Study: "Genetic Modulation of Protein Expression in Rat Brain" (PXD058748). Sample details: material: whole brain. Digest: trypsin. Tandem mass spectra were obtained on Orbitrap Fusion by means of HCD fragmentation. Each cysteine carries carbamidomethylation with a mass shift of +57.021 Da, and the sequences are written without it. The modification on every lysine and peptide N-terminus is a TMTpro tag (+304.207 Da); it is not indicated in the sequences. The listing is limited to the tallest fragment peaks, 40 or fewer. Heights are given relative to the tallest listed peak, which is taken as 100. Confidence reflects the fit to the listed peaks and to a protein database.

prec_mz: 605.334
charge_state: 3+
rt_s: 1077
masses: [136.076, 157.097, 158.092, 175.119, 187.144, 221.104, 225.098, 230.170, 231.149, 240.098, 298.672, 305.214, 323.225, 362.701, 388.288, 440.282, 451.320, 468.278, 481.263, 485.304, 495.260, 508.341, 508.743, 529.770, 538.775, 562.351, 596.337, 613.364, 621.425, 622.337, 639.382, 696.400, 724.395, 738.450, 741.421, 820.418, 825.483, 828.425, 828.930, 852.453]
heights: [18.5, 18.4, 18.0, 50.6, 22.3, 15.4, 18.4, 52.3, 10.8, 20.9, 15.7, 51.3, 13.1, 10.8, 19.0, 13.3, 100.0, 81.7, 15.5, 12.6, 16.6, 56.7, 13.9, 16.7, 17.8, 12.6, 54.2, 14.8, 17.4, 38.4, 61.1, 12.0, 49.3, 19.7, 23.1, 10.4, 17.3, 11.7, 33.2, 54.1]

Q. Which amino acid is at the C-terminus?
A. Lysine [K].

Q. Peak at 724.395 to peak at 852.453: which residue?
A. The spacing comes out at 128.058. That corresponds to glutamine (Q), residue mass 128.059.

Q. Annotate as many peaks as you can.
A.
ion	m/z
y1 +K	451.320
y2 +G	508.341
y3 +M	639.382
y4 +V	738.450
y5 +S	825.483
b1 +Y	468.278
b2 +Q	596.337
b3 +Q	724.395
b4 +Q	852.453
b5(2+) +H	495.260
b6(2+) +S	538.775
b6-H2O(2+)	529.770
a1	440.282
a3	696.400
internal-HS	225.098
Imm-Y	136.076
cleaved tag	305.214

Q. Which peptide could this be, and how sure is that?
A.
- YQQQHSVMGK - 99%

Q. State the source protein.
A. Peroxisomal biogenesis factor 19 (Pex19, Q9QYU1), residues 218 to 227 (not unique: other genes encoding it, 2).

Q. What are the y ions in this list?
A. y1, y2, y3, y4 and y5.